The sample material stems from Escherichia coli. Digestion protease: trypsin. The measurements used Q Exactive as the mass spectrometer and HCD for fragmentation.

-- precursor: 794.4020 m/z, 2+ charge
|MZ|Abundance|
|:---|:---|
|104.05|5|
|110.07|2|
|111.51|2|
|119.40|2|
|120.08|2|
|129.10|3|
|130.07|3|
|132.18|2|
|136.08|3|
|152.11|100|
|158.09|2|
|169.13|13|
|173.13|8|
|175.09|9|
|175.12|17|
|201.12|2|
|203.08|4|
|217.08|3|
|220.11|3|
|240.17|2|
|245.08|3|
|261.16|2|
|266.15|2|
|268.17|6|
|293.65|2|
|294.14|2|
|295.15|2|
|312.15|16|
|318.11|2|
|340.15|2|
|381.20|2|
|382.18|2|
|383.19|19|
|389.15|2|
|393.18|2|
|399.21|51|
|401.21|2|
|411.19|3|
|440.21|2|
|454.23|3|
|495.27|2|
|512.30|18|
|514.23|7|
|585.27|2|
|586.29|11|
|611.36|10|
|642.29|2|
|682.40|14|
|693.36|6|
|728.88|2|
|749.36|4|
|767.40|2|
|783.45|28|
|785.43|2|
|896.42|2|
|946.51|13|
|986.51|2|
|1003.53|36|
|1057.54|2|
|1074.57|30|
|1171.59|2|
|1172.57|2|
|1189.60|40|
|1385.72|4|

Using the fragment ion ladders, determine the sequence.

The precursor ion at m/z 794.4020 carries charge 2+, so its neutral mass is 1586.789 Da.

y ions in order from the C-terminus, measured from water plus a proton (19.018):
y1 175.12: +156.10 = R
y 512.30: +337.18 = an open gap
y 611.36: +99.06 = V
y 682.40: +71.04 = A
y 783.45: +101.05 = T
y 946.51: +163.06 = Y
y 1003.53: +57.02 = G
y 1074.57: +71.04 = A
y 1385.72: +311.15 = an open gap
Step from the final y ion to the whole peptide (MH+): 202.08 = possibly A + M, or D + S, or T + T (order not shown)

For the b series, read from the N-terminus and start from a proton (1.007):
b2 203.08: +202.07 = possibly A + M, or D + S (order not shown)
b 399.21: +196.13 = possibly P + V (order not shown)
b 514.23: +115.02 = D
b 585.27: +71.04 = A
b 642.29: +57.02 = G
b 1189.60: +547.31 = an open gap
Last b ion to whole peptide (MH+, less water): 380.19 = an open gap

From b 1189.60, y 512.30 and the neutral mass: 113.10 = L/I
From b 1189.60, y 175.12 and the neutral mass: 224.08 = possibly H + S (order not shown)

Putting the steps together: [gap 202.07][gap 196.13]DAGYTAVL[gap 224.08]R. This is not a full sequence. Leu and Ile weigh the same, so both are written L.

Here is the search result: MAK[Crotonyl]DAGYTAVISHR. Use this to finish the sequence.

MA weighs 202.078, for the gap of 202.07.
K[Crotonyl] weighs 196.121, for the gap of 196.13.
SH weighs 224.091, for the gap of 224.08.
Its calculated mass is 1586.788 Da, and the precursor gives 1586.789.

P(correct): 0.99
Annotation:
mz,ion
104.05,immonium M
110.07,immonium H
136.08,immonium Y
158.09,y(1)-NH3
173.13,IS-CO internal
175.09,a(2)
175.12,y(1)
201.12,IS internal
203.08,b(2)
240.17,AK[Crotonyl]-CO internal
268.17,AK[Crotonyl] internal
295.15,y(2)-NH3
381.20,b(3)-H2O
382.18,b(3)-NH3
383.19,AK[Crotonyl]D internal
393.18,AGYT internal
399.21,b(3)
440.21,K[Crotonyl]DAG internal
454.23,AK[Crotonyl]DA internal
495.27,y(4)-NH3
512.30,y(4)
514.23,b(4)
585.27,b(5)
586.29,b(11)-H2O(2+)
611.36,y(5)
642.29,b(6)
682.40,y(6)
693.36,y(12)(2+)
728.88,y(13)(2+)
783.45,y(7)
946.51,y(8)
986.51,y(9)-NH3
1003.53,y(9)
1057.54,y(10)-NH3
1074.57,y(10)
1171.59,b(11)-H2O
1172.57,b(11)-NH3
1189.60,b(11)
1385.72,y(12)